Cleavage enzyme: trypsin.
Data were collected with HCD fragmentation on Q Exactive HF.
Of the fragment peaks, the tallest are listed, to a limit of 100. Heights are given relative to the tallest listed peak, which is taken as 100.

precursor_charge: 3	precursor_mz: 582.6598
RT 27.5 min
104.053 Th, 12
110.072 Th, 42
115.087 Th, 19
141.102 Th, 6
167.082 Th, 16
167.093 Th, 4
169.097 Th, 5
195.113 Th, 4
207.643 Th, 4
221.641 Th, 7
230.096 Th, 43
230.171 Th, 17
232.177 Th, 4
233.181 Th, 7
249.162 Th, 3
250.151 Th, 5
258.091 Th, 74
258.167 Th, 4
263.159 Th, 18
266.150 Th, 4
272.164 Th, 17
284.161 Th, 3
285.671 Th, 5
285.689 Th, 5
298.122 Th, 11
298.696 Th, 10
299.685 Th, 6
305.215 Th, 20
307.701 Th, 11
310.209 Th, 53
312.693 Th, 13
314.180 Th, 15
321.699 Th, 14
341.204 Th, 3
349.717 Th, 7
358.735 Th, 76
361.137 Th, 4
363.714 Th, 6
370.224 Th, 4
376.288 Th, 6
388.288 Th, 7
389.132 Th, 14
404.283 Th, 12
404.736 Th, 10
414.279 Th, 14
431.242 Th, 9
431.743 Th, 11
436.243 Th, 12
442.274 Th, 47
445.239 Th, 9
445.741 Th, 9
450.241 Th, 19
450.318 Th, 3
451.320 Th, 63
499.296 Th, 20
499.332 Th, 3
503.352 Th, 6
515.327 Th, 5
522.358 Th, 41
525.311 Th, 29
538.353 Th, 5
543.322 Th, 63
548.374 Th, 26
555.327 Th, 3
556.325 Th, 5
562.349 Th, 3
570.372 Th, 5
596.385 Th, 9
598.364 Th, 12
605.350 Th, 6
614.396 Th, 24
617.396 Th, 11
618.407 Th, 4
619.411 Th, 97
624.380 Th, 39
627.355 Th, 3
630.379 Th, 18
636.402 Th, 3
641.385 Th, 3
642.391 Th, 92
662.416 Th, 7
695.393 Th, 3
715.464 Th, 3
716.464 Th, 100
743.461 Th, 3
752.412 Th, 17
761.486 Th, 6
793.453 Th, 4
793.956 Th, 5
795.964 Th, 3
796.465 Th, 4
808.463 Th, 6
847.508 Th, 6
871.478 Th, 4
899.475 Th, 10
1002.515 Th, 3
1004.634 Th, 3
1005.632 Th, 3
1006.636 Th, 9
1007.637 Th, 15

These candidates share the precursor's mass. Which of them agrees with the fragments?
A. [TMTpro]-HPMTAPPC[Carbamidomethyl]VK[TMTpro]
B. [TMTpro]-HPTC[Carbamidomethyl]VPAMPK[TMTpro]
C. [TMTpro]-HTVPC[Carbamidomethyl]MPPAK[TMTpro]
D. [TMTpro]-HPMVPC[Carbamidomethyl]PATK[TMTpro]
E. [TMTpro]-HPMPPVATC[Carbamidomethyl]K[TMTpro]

Which one? C, [TMTpro]-HTVPC[Carbamidomethyl]MPPAK[TMTpro].

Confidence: 99%
Matched peaks:
m/z 104.053: immonium M
m/z 110.072: immonium H
m/z 141.102: internal PA-CO
m/z 169.097: internal PA
m/z 195.113: internal PP
m/z 221.641: b1++
m/z 230.096: internal PC[Carbamidomethyl]-CO
m/z 258.091: internal PC[Carbamidomethyl]
m/z 263.159: b2-H2O++
m/z 266.150: internal PPA
m/z 272.164: b2++
m/z 305.215: tag ion
m/z 310.209: y3++
m/z 312.693: b3-H2O++
m/z 321.699: b3++
m/z 358.735: y4++
m/z 370.224: b4++
m/z 389.132: internal PC[Carbamidomethyl]M
m/z 414.279: a1
m/z 442.274: b1
m/z 450.241: b5++
m/z 451.320: y1
m/z 515.327: a2
m/z 522.358: y2
m/z 525.311: b2-H2O
m/z 543.322: b2
m/z 614.396: a3
m/z 619.411: y3
m/z 624.380: b3-H2O
m/z 642.391: b3
m/z 716.464: y4
m/z 847.508: y5
m/z 871.478: a5
m/z 899.475: b5